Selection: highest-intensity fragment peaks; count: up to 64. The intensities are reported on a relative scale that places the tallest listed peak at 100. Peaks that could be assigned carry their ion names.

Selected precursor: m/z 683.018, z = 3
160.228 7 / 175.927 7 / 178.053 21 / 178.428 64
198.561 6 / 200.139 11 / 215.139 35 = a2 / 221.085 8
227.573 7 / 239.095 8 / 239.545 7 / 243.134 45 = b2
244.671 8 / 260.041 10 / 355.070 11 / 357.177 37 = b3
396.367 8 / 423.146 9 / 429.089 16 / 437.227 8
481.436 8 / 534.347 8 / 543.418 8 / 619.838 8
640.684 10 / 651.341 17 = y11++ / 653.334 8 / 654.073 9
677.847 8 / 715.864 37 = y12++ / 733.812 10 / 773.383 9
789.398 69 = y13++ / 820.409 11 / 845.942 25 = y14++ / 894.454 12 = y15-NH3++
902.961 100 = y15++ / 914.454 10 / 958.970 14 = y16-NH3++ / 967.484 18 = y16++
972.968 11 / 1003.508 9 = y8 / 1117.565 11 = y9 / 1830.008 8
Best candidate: LENLFEALNNKNC[Carbamidomethyl]QALR
Certainty: firm
Mods: carbamidomethylation on C13 | Matched intensity: 56% | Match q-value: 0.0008 | Source protein: Caspase-14 (CASP14, P31944) | Position in protein: 105-121 | Species: Homo sapiens | Neutral mass: 2046.032 Da | Order not fixed by the main ion series: A7-L8, N10-R17

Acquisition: The sample originates from Homo sapiens. Sample details: material: synovial fluid, immunoprecipitated; clinical group: rheumatoid arthritis. Cleaved with trypsin. Note that the data were acquired on Orbitrap Fusion Lumos with HCD fragmentation.